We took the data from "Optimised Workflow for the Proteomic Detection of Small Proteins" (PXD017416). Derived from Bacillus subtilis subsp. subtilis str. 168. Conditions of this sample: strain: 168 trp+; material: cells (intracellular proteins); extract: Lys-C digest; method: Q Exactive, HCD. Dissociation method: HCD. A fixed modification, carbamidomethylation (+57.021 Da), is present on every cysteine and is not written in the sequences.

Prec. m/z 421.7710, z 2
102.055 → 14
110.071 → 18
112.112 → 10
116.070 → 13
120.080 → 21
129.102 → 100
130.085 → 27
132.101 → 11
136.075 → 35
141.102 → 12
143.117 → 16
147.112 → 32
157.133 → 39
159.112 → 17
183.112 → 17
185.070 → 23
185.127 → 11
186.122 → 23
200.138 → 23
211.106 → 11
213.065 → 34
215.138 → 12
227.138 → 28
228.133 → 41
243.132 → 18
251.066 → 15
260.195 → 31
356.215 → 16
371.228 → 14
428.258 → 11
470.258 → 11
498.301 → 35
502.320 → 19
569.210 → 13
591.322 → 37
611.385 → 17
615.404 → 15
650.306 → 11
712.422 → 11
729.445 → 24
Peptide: INILEIK
Estimated probability: 99%
Other contenders: n/a
Theoretical neutral mass: 841.5273 Da | Mass error: +0.2 ppm | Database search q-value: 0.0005 | Organism: Bacillus subtilis | Peptide ends: one end was not made by the enzyme | Stretches of unproven order: L4-E5
Peak annotations:
| m/z | ion |
|---|---|
| 147.11 | y1 |
| 260.20 | y2 |
| 502.32 | y4 |
| 615.40 | y5 |
| 729.45 | y6 |
| 228.13 | b2 |
| 129.10 | y1-H2O |
| 130.09 | y1-NH3 |
| 371.23 | y3-H2O |
| 712.42 | y6-NH3 |
| 211.11 | b2-NH3 |
| 200.14 | a2 |
| 356.22 | internal ILE |
| 470.26 | internal NILE |
| 102.06 | immonium E |